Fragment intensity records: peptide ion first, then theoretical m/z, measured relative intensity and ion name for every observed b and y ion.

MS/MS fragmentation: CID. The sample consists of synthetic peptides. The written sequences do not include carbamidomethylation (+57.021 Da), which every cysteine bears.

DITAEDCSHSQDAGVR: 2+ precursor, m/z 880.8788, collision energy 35
274.187	3	y2
331.209	3	y3
401.203	3	b4
402.246	55	y4
517.273	10	y5
530.246	6	b5
616.260	7	y11++
645.273	19	b6
645.331	19	y6
715.778	7	b13++
732.363	90	y7
766.823	5	y14++
805.303	15	b7
869.422	23	y8
956.454	61	y9
1116.426	9	b10
1116.485	9	y10
1359.512	100	b12
1360.555	9	y12
1487.570	12	b14
1586.639	4	b15

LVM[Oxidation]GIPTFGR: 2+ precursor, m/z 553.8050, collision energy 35
175.119	1	y1
213.160	4	b2
232.140	1	y2
289.158	1	y5++
345.700	1	y6++
360.195	9	b3
374.211	1	y7++
379.209	1	y3
417.217	7	b4
447.729	32	y8++
480.257	1	y4
497.263	3	y9++
530.301	59	b5
577.309	100	y5
627.353	1	b6
690.393	3	y6
728.401	1	b7
747.415	24	y7
875.470	1	b8
894.450	18	y8
932.491	1	b9
993.519	1	y9

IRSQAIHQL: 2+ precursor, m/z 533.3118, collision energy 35
243.145	10	b4++
260.160	6	y2
270.192	1	b2
291.174	1	y5++
355.203	1	y6++
357.224	1	b3
397.219	18	y3
403.735	19	b7++
467.764	100	b8++
476.770	23	y8++
485.283	2	b4
510.303	6	y4
556.320	3	b5
581.341	1	y5
669.404	30	b6
709.399	1	y6
796.431	3	y7
806.463	41	b7
934.522	1	b8
952.532	1	y8

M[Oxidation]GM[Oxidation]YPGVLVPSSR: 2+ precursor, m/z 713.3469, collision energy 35
205.064	1	b2
262.151	1	y2
349.183	1	y3
352.100	9	b3
446.236	100	y4
456.269	1	y9++
515.163	10	b4
537.801	1	y10++
545.304	14	y5
611.318	1	y11++
612.216	1	b5
639.829	1	y12++
658.388	13	y6
669.237	1	b6
757.457	1	y7
768.305	8	b7
814.478	2	y8
881.390	10	b8
911.531	33	y9
980.458	75	b9
1074.594	7	y10
1077.511	1	b10
1164.543	1	b11
1221.630	1	y11
1251.575	1	b12
1278.651	1	y12

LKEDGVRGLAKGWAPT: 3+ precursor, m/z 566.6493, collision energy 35
186.118	1	b3++
217.118	16	y2
242.186	8	b2
272.142	1	b5++
288.155	2	y3
321.676	1	b6++
330.179	1	y6++
371.229	4	b3
399.727	1	b7++
422.240	1	y8++
428.238	1	b8++
450.751	1	y9++
474.235	1	y4
486.256	8	b4
531.256	1	y5
543.277	1	b5
578.335	1	y11++
584.346	1	b11++
606.846	26	y12++
612.857	1	b12++
642.346	1	b6
659.351	1	y6
664.359	22	y13++
705.896	8	b13++
728.881	100	y14++
741.415	79	b14++
789.941	1	b15++
792.928	17	y15++
798.447	5	b7
843.472	1	y8
855.468	1	b8
900.494	1	y9
968.552	1	b9
1039.589	2	b10
1056.595	1	y10
1167.684	1	b11
1212.685	1	y12
1224.706	1	b12
1327.712	1	y13

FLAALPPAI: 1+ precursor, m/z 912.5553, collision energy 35
261.160	1	b2
300.192	4	y3
332.197	1	b3
397.245	100	y4
403.234	1	b4
510.329	4	y5
516.318	4	b5
581.366	1	y6
613.371	4	b6
652.403	1	y7
710.424	1	b7
765.487	1	y8
781.461	12	b8

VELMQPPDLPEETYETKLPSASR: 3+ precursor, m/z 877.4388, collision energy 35
259.140	1	y5++
262.151	1	y2
315.682	1	y6++
333.188	1	y3
342.202	3	b3
420.220	1	y4
430.253	1	y8++
473.243	2	b4
517.273	1	y5
576.306	1	y10++
601.301	9	b5
626.830	1	y11++
630.357	1	y6
691.352	1	y12++
698.354	2	b6
755.873	1	y13++
758.452	3	y7
804.399	5	y14++
859.500	32	y8
910.434	1	b8
918.455	2	y16++
966.981	2	y17++
988.542	1	y9
1015.507	100	y18++
1023.518	1	b9
1057.522	2	b18++
1079.537	7	y19++
1106.048	1	b19++
1120.571	1	b10
1145.057	6	y20++
1149.564	1	b20++
1151.605	1	y10
1201.599	2	y21++
1228.599	1	b22++
1249.613	1	b11
1252.653	1	y11
1266.120	1	y22++
1378.656	1	b12
1381.696	1	y12
1479.704	1	b13
1510.738	1	y13
1607.791	1	y14
1720.875	1	y15
1872.857	1	b16

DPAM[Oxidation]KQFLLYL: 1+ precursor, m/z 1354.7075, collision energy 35
431.159	2	b4
521.333	1	y4
559.254	3	b5
668.402	1	y5
687.313	4	b6
796.460	1	y6
834.381	8	b7
924.555	5	y7
947.466	24	b8
1060.550	65	b9
1071.591	7	y8
1142.628	10	y9
1223.613	100	b10
1239.681	95	y10